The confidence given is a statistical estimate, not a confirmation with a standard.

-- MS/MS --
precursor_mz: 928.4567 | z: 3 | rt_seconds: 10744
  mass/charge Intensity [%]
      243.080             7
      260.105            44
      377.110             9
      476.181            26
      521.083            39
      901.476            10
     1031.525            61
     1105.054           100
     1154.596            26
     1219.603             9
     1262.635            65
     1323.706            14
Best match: VC[Carbamidomethyl]SEVFGSAIVEFDKIDSAPEEKAR (0.60); alternatively other (0.40)
Neutral mass: 2782.348 Da
Peak annotations: [(1031.525, "y19(2+)"), (1105.054, "y20(2+)"), (1154.596, "y21(2+)"), (1262.635, "y23(2+)"), (260.105, "b2"), (476.181, "b4"), (377.110, "int C[Carbamidomethyl]SE")]

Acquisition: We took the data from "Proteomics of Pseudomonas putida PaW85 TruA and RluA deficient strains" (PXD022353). Biological source: Pseudomonas putida KT2440. Conditions of this sample: strain: PaW85 (KT2440 isogenic); material: whole cells; genotype: truA deletion; medium: M9 glucose + casamino acids; time: mid-log phase. The digestion used trypsin. The mass spectrometer used for acquisition was LTQ Orbitrap XL.